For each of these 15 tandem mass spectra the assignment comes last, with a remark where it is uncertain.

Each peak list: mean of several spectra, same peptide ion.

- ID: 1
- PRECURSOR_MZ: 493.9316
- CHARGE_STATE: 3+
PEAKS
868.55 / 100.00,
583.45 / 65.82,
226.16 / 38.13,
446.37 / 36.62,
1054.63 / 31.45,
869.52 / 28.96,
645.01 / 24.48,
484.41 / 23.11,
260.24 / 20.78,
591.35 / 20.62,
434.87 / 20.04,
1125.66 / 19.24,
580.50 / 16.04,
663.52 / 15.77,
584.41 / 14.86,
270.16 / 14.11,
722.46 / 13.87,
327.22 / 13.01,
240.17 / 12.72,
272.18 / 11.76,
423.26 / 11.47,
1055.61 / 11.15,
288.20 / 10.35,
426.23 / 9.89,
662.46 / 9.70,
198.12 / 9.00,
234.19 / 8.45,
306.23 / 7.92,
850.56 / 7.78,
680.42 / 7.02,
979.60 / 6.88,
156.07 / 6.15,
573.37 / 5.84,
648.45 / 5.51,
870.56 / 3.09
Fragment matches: {"y2+ +LK": 260.24, "y4+ +SV": 446.37, "y5+ +H": 583.45, "y8+ +DAV": 868.55, "y8++": 434.87, "y9++ +V": 484.41, "y10+ +S": 1054.63, "y11+ +A": 1125.66, "y13++ +AE": 663.52, "b3+ +GPA": 226.16, "b5+ +EA": 426.23, "y8-H2O+": 850.56, "a3+": 198.12, "a4+": 327.22, "y5+ 13C": 584.41, "y8+ 13C": 869.52, "y10+ 13C": 1055.61}
Top candidate: GPAEASVDAVHSVLK
How sure: confident, 99%
Lower-ranked matches: none close
Mods: none | Theoretical neutral mass: 1478.7729 Da

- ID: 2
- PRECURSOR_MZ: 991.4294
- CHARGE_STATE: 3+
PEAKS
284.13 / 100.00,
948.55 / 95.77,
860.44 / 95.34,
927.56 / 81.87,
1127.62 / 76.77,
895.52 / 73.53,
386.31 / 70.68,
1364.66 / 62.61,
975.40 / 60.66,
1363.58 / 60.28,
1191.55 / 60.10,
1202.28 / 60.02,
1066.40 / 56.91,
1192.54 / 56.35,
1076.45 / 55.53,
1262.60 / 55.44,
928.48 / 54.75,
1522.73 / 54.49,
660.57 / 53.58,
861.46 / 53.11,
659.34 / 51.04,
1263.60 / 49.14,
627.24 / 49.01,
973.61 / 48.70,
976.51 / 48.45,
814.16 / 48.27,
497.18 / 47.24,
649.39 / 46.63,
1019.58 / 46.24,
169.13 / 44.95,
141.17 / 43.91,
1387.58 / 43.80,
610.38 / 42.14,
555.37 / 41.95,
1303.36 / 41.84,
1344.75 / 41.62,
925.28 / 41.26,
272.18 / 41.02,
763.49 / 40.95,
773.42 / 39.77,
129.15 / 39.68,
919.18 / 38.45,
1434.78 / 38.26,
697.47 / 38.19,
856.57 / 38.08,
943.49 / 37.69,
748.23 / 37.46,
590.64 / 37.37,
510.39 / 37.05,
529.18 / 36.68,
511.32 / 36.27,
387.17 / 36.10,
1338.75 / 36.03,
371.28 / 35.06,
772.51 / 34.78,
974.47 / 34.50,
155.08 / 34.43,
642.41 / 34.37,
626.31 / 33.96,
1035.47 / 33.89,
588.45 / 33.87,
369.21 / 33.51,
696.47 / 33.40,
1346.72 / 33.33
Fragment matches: {"y2+ +PR": 272.18, "y3+ +N": 386.31, "y5+ +SD": 588.45, "y6+ +A": 659.34, "y8+ +SN[Deamidated]": 861.46, "y9+ +D": 976.51, "y11+ +DT": 1192.54, "y12+ +A": 1263.60, "y13+ +T": 1364.66, "y15+ +SA": 1522.73, "y22++": 1066.40, "y25++ +SAI": 1202.28, "y27++ +DS": 1303.36, "y28++ +A": 1338.75, "y29++ +P": 1387.58, "b2+ +GA": 129.15, "b22++": 948.55}
Top candidate: GAAPADSSAIGDSHAAASATADTDSN[Deamidated]ASDNPR
How sure: fairly confident, 95%
Lower-ranked matches: none close
Mods: deamidation on N26 | Theoretical neutral mass: 2971.2664 Da

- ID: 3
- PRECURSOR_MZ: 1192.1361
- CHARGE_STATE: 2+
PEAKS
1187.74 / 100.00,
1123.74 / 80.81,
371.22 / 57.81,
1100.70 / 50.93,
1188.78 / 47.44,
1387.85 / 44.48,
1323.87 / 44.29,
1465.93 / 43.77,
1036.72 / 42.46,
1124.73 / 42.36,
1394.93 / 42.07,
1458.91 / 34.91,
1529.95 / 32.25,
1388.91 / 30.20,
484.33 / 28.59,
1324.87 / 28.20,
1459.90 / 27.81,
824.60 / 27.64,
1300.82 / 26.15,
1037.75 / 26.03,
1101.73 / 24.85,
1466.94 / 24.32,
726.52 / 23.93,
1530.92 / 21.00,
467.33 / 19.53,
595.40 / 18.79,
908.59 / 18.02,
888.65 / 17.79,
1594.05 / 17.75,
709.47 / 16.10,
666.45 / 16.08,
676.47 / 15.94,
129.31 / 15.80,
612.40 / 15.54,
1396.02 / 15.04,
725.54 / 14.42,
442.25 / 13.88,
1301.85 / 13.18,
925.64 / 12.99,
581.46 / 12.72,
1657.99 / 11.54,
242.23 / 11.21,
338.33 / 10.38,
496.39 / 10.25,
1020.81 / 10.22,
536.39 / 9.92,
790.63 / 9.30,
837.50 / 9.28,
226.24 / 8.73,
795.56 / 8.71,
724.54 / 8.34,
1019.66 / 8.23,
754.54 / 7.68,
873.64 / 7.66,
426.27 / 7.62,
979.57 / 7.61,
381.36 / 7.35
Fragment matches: {"y5+": 676.47, "y7+ +VI": 888.65, "y9+ +PD": 1100.70, "y10+ +S": 1187.74, "y11+ +I": 1300.82, "y12+ +S": 1387.85, "y13+ +A": 1458.91, "y14+ +A": 1529.95, "y15+ +Q": 1657.99, "b3+ +IEQ": 371.22, "b4+ +L": 484.33, "b6+ +NQ": 726.52, "b8+ +QA": 925.64, "b4-NH3+": 467.33, "b5-NH3+": 581.46, "b6-NH3+": 709.47, "b7-NH3+": 837.50, "b8-NH3+": 908.59, "b9-NH3+": 979.57, "y9+ 13C": 1101.73, "y10+ 13C": 1188.78, "y11+ 13C": 1301.85, "y12+ 13C": 1388.91, "y13+ 13C": 1459.90, "y14+ 13C": 1530.92}
Top candidate: IEQLNQQAASISPDVIQM[Oxidation]LLR
How sure: confident, 99%
Lower-ranked matches: none close
Mods: oxidation on M18 | Theoretical neutral mass: 2382.2577 Da

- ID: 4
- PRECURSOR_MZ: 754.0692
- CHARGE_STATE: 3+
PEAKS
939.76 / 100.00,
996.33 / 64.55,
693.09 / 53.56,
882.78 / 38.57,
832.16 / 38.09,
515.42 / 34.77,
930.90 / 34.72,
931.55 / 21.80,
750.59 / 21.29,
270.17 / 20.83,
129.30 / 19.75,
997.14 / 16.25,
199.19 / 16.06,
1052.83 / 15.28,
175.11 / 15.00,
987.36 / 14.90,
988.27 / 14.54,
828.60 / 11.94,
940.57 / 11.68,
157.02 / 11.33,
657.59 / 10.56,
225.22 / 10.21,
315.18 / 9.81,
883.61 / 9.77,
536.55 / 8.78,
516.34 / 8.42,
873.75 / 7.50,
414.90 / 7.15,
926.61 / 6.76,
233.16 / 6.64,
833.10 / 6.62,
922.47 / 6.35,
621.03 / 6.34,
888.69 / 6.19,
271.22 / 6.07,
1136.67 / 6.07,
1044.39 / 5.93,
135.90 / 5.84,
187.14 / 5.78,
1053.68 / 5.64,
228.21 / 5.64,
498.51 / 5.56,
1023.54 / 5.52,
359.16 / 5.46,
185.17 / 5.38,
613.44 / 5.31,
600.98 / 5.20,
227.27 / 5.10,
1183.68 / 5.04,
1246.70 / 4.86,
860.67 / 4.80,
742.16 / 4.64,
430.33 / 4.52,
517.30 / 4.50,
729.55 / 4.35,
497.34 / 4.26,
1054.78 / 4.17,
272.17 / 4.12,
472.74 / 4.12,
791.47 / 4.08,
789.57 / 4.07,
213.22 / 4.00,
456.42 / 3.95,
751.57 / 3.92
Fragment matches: {"y1+ +R": 175.11, "y4+ +ALR": 515.42, "y6+ +VD": 729.55, "y7+ +V": 828.60, "y7++": 414.90, "y9++ +QD": 536.55, "y10++ +E": 600.98, "y11++ +L": 657.59, "y12++ +A": 693.09, "y13++ +D": 750.59, "y14++ +Y": 832.16, "y15++ +T": 882.78, "y16++ +N": 939.76, "y17++ +L": 996.33, "y18++ +I": 1052.83, "b2+ +GV": 157.02, "b3+ +I": 270.17, "y17-H2O++ or y17-NH3++": 987.36, "y4+ 13C": 516.34}
Top candidate: GVILNTYDALEQDVVDALRR
How sure: confident, 99%
Lower-ranked matches: none close
Mods: none | Theoretical neutral mass: 2259.1859 Da

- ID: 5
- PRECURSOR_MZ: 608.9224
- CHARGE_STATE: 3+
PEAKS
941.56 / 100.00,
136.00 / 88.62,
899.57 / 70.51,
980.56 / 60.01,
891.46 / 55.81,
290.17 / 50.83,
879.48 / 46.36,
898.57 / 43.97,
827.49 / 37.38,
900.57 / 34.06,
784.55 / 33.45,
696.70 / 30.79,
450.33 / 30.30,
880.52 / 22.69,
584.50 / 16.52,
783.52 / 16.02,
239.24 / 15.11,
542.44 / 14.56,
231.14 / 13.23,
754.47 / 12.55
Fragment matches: {"y7+": 879.48, "y8+ +T": 980.56, "y11++ +DC[Carbamidomethyl]H": 696.70, "y7+ 13C": 880.52}
Top candidate: GM[Oxidation]DIDC[Carbamidomethyl]HTVEFDDVR
How sure: tentative, 60%
Lower-ranked matches: none close

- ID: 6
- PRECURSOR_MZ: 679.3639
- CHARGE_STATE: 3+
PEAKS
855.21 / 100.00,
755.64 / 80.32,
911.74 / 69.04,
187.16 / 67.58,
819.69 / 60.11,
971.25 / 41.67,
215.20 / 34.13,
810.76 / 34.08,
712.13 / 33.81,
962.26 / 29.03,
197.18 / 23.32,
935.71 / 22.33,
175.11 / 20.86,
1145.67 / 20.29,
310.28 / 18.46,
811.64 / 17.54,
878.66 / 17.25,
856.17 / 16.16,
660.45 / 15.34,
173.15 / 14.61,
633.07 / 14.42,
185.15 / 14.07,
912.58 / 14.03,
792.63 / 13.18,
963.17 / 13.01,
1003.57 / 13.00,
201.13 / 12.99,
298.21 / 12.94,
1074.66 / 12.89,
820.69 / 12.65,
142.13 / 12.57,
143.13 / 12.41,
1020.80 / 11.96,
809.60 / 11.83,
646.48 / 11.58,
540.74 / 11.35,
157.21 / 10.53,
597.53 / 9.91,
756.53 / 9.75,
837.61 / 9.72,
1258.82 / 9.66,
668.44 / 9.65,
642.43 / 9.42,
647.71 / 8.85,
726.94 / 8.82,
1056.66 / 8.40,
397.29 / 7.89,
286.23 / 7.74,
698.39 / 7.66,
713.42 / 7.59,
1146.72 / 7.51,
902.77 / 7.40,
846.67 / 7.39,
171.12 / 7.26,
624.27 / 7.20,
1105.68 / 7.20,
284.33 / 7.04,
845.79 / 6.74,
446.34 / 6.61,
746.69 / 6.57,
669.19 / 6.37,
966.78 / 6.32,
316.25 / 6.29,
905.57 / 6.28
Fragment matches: {"y1+ +R": 175.11, "y3+ +RD": 446.34, "y5+ +TL": 660.45, "y10++": 597.53, "y11++ +A": 633.07, "y12++ +A": 668.44, "y13++ +S": 712.13, "y14++ +S": 755.64, "y15++ +Q": 819.69, "y16++ +A": 855.21, "y17++ +L": 911.74, "y18++ +T": 962.26, "b2+ +IT": 215.20, "y1-H2O+": 157.21, "y5-H2O+": 642.43, "y7-NH3+": 905.57, "y9-NH3+": 1105.68, "b2-H2O+": 197.18, "b3-H2O+": 310.28, "a2+": 187.16}
Top candidate: ITLAQSSAAASIFDTLRDR
How sure: confident, 99%
Lower-ranked matches: none close
Mods: none | Theoretical neutral mass: 2035.0698 Da

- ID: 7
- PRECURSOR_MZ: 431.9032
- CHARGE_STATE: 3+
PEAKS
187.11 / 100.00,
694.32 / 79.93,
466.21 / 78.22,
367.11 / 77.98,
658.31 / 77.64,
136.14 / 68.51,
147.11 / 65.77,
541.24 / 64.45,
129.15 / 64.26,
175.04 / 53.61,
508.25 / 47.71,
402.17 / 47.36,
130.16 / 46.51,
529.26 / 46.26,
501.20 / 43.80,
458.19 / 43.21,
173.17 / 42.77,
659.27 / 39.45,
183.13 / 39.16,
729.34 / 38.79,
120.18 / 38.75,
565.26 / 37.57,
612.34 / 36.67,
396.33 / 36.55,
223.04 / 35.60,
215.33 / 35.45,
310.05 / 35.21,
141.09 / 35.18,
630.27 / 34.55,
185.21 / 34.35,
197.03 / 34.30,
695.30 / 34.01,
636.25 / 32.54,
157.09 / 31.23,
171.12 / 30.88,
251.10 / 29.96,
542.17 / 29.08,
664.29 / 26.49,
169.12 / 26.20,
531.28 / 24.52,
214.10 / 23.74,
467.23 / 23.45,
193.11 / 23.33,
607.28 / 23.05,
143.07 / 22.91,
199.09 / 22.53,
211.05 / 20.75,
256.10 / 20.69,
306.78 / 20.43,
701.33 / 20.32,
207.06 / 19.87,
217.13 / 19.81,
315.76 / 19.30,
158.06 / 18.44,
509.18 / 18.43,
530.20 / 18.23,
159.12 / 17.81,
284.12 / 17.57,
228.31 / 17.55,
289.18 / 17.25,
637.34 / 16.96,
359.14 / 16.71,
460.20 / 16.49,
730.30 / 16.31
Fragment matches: {"y1+ +K": 147.11, "y2+ +Y": 310.05, "y3+ +G": 367.11, "y4+ +V": 466.21, "y5+ +V": 565.26, "y6+ +A": 636.25, "y10++": 541.24, "b2+ +GR": 214.10, "b4+ +PF": 458.19, "b5+ +A": 529.26, "b6+ +E": 658.31, "b7+ +A": 729.34, "imm F": 120.18, "imm Y": 136.14, "y4+ 13C": 467.23, "b5+ 13C": 530.20, "y6+ 13C": 637.34, "b6+ 13C": 659.27, "b7+ 13C": 730.30}
Top candidate: GRPFAEAVVGYK
How sure: confident, 99%
Lower-ranked matches: none close
Mods: none | Theoretical neutral mass: 1292.6877 Da

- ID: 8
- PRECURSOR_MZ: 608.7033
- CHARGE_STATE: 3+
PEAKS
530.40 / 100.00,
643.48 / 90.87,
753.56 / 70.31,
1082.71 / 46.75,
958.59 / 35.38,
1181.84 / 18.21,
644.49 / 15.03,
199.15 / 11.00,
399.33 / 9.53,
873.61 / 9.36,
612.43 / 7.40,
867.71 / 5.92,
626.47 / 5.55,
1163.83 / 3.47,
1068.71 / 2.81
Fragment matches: {"y4+": 530.40, "y5+ +L": 643.48, "y8+ +TDV": 958.59, "b7+": 753.56, "b10+ +LTD": 1082.71, "b11+ +V": 1181.84, "y3-H2O+": 399.33, "y5-NH3+": 626.47, "b11-H2O+": 1163.83, "a6+": 612.43, "y5+ 13C": 644.49}
Top candidate: KLDLGLLLTDVLINQR
How sure: fairly confident, 90%
Lower-ranked matches: none close
Mods: none | Theoretical neutral mass: 1823.0880 Da

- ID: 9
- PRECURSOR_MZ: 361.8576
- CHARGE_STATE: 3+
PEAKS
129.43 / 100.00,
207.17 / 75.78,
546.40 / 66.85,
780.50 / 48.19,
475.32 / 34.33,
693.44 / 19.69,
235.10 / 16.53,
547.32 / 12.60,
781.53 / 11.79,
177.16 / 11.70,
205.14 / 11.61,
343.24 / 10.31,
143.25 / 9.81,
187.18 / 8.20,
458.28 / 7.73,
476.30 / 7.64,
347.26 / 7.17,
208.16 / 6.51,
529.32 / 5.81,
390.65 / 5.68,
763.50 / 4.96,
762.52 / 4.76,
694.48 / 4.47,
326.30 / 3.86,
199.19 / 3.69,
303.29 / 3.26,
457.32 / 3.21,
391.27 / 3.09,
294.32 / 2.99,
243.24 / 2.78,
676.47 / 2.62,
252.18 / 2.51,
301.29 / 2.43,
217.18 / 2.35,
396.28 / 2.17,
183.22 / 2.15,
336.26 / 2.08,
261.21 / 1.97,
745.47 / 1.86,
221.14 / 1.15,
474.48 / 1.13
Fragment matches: {"y2+ +KR": 303.29, "y4+ +DG": 475.32, "y5+ +A": 546.40, "y6+ +F": 693.44, "y6++": 347.26, "y7+ +S": 780.50, "b2+ +FG": 205.14, "y3-NH3+": 343.24, "y4-H2O+": 457.32, "y4-NH3+": 458.28, "y5-NH3+": 529.32, "b2-H2O+": 187.18, "a2+": 177.16, "y4+ 13C": 476.30, "y5+ 13C": 547.32, "y6+ 13C": 694.48, "y7+ 13C": 781.53}
Top candidate: FGVSFADGKR
How sure: confident, 99%
Lower-ranked matches: none close
Mods: none | Theoretical neutral mass: 1082.5509 Da | Protein match: IN2-2 protein (IN2-2, P49249)

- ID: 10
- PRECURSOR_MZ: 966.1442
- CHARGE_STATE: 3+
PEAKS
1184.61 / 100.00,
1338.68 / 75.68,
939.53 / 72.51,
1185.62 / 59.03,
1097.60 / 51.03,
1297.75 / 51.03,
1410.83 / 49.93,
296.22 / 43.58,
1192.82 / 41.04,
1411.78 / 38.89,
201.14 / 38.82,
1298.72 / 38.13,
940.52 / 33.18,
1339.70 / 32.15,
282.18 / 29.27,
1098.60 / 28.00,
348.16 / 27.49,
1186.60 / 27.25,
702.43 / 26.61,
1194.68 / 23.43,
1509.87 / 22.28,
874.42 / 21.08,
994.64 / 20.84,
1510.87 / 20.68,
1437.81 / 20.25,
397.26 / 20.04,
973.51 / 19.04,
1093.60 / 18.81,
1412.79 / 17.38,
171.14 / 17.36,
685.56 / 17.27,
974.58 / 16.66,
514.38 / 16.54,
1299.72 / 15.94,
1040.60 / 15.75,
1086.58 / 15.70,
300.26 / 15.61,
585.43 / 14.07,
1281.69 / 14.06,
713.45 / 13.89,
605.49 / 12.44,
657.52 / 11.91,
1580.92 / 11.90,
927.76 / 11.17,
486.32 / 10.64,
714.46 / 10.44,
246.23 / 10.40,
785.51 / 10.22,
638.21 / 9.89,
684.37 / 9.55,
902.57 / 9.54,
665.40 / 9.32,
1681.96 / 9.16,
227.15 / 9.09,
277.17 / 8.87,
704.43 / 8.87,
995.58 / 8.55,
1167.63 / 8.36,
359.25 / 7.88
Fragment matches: {"y2+ +AR": 246.23, "y5+ +MHA": 585.43, "y6+ +Q": 713.45, "y8+ +PE": 939.53, "y9+ +T": 1040.60, "y10+ +G": 1097.60, "y11+ +S": 1184.61, "y12+ +I": 1297.75, "y13+ +L": 1410.83, "y14+ +V": 1509.87, "y15+ +A": 1580.92, "y16+ +T": 1681.96, "b5+": 514.38, "y3-NH3+": 300.26, "y11-NH3+": 1167.63, "b3-H2O+": 296.22, "b14-H2O++": 685.56, "b25-H2O++": 1281.69, "a5+": 486.32, "y8+ 13C": 940.52, "y10+ 13C": 1098.60, "y11+ 13C": 1185.62, "y12+ 13C": 1298.72, "y13+ 13C": 1411.78, "y14+ 13C": 1510.87}
Top candidate: ITVAEPTADAMDTAVLISGTPEQMHAAR
How sure: confident, 99%
Lower-ranked matches: none close
Mods: none | Theoretical neutral mass: 2895.4106 Da

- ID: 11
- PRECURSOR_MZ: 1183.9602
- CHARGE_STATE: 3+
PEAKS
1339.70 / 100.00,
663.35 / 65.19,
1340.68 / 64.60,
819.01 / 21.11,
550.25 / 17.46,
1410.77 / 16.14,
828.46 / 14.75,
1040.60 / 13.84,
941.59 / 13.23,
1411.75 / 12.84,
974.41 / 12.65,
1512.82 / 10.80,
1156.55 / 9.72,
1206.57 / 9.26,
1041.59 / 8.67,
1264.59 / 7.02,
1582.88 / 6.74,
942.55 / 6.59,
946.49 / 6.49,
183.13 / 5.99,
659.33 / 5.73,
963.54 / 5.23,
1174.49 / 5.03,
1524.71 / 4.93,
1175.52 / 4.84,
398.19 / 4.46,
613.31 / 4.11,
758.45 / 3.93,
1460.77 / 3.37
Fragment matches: {"y7+": 828.46, "y8+ +L": 941.59, "y9+ +V": 1040.60, "y12+ +PSD": 1339.70, "y13+ +A": 1410.77, "y15+ +AT": 1582.88, "b5+": 550.25, "b6+ +L": 663.35, "b11+": 1206.57, "b15++": 819.01, "y3-H2O+": 398.19, "y8+ 13C": 942.55, "y9+ 13C": 1041.59, "y12+ 13C": 1340.68, "y13+ 13C": 1411.75}
Top candidate: HVLAELPPDSFGPYIISMATAPSDVLAVELLQR
How sure: fairly confident, 90%
Lower-ranked matches: none close
Mods: none | Theoretical neutral mass: 3548.8589 Da | Protein match: Phosphoenolpyruvate carboxylase 1 (PEP1, P04711)

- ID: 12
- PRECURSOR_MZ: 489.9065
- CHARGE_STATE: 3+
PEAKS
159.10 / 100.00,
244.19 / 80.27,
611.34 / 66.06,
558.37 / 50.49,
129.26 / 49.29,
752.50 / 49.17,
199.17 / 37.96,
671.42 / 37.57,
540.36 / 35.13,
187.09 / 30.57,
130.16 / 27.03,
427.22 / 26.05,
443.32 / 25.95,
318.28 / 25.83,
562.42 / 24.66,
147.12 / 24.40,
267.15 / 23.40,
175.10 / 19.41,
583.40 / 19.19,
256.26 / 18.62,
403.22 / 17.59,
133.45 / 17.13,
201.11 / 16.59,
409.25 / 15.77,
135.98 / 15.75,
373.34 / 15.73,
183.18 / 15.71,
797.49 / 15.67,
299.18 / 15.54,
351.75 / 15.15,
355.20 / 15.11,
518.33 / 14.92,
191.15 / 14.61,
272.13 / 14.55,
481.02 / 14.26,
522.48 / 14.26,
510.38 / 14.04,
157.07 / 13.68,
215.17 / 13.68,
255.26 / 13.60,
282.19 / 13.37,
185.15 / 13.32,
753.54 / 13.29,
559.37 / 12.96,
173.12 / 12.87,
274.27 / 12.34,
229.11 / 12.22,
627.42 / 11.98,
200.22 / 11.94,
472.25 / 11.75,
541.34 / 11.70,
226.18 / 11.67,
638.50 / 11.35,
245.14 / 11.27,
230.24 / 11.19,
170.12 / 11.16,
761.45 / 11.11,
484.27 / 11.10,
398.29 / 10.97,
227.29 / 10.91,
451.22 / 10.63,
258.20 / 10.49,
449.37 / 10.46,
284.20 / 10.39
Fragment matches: {"y1+ +K": 147.12, "y2+ +P": 244.19, "y4+ +AQ": 443.32, "y5+ +D": 558.37, "y6+ +L": 671.42, "b2+ +HE": 267.15, "b3+ +C[Carbamidomethyl]": 427.22, "b4+ +L": 540.36, "b5+ +A": 611.34, "b6+ +W": 797.49, "y2-H2O+": 226.18, "y3-NH3+": 355.20, "parent-H2O+++": 484.27, "imm W": 159.10, "y5+ 13C": 559.37}
Top candidate: HEC[Carbamidomethyl]LAWLDAQPK
How sure: confident, 99%
Lower-ranked matches: none close
Mods: carbamidomethylation on C3 | Theoretical neutral mass: 1466.6976 Da

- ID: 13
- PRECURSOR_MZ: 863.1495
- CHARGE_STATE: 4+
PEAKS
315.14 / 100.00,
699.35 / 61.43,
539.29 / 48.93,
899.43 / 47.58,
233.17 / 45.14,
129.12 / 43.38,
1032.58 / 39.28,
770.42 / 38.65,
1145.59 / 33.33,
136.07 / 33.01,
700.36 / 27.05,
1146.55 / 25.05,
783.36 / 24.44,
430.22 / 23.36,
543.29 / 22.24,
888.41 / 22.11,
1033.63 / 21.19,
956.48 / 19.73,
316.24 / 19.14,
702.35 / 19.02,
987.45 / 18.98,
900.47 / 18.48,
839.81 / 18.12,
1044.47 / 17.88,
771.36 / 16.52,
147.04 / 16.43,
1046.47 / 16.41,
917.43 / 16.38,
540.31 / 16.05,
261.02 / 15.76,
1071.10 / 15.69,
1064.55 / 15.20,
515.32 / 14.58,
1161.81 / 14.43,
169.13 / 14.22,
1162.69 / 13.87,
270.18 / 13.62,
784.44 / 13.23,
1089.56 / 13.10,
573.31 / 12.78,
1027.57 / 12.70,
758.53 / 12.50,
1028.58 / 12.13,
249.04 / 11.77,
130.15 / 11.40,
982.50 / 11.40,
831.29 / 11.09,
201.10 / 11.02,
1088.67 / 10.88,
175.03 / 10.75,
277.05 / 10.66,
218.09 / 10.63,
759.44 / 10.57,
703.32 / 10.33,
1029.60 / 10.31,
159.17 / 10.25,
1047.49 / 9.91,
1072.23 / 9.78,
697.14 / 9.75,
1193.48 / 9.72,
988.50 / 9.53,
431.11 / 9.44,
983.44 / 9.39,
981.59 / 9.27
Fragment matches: {"y1+ +K": 147.04, "y2+ +A": 218.09, "y3+ +P": 315.14, "y4+ +D": 430.22, "y5+ +I": 543.29, "y7+ +GV": 699.35, "y8+ +A": 770.42, "y9+ +E": 899.43, "y10+ +M[Oxidation]": 1046.47, "y14++": 783.36, "y19++": 1064.55, "b5+": 573.31, "b7+ +WE": 888.41, "b8+ +V": 987.45, "b9+ +G": 1044.47, "y1-H2O+": 129.12, "y2-NH3+": 201.10, "b20-H2O++": 1193.48, "imm Y": 136.07, "imm W": 159.17, "y4+ 13C": 431.11, "y7+ 13C": 700.36, "y8+ 13C": 771.36, "y9+ 13C": 900.47, "b8+ 13C": 988.50, "y10+ 13C": 1047.49}
Top candidate: IKESDWEVGYN[Deamidated]AM[Oxidation]TDKYENLM[Oxidation]EAGVIDPAK
How sure: leaning, 75%
Lower-ranked matches: IKESDWEVGYNAM[Oxidation]TDKYEN[Deamidated]LM[Oxidation]EAGVIDPAK [doubtful, 25%]

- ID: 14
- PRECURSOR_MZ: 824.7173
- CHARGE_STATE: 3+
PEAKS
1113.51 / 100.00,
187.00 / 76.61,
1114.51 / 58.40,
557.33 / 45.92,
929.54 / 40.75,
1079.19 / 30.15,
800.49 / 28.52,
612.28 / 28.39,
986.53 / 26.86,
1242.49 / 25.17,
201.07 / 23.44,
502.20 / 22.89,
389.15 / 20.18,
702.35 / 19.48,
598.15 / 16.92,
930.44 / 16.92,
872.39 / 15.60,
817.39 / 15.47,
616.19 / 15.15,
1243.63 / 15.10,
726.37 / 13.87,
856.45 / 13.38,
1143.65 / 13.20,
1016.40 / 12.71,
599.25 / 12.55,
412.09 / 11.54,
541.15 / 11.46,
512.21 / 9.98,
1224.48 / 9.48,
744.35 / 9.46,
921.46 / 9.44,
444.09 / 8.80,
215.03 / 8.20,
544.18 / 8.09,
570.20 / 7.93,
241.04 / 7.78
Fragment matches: {"y3+ +NKK": 389.15, "y6+ +EAI": 702.35, "y7+ +D": 817.39, "y9+ +AQ": 1016.40, "y10+ +P": 1113.51, "y11+ +E": 1242.49, "y15++": 800.49, "y17++ +EE": 929.54, "y20++ +ADL": 1079.19, "y21++ +E": 1143.65, "b2+ +GE": 187.00, "b7+": 744.35, "b12++": 616.19, "y4+ or b5+": 502.20, "b11-H2O++ or y10++": 557.33, "y10+ 13C": 1114.51, "y11+ 13C": 1243.63}
Top candidate: GEEADLEEGSNVEPAQDEAINKK
How sure: confident, 99%
Lower-ranked matches: none close
Mods: none | Theoretical neutral mass: 2471.1300 Da

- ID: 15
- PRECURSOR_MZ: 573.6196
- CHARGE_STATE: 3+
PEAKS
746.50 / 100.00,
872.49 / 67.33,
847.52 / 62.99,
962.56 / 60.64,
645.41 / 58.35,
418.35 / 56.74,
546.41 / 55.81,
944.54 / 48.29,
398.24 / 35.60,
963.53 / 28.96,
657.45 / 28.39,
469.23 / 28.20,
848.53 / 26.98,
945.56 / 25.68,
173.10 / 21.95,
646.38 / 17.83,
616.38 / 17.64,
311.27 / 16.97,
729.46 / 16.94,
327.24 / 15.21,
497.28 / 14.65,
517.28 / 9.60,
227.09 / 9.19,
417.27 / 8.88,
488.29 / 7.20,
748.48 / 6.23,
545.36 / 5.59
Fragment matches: {"y4+": 418.35, "y5+ +Q": 546.41, "y7+ +AE": 746.50, "y8+ +T": 847.52, "y9+ +D": 962.56, "b8+": 872.49, "y6-H2O+": 657.45, "b3-H2O+": 311.27, "b5-H2O+": 497.28, "a6+": 616.38, "y7-NH3+ or a7+": 729.46, "y8+ 13C": 848.53, "y9+ 13C": 963.53}
Top candidate: KAEDAEIDTAEQSAIK
How sure: fairly confident, 90%
Lower-ranked matches: none close
Mods: none | Theoretical neutral mass: 1717.8370 Da

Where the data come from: The sample was sourced from Zea mays. Frag. method: HCD. The fragment scans are low resolution (about ±0.5 m/z).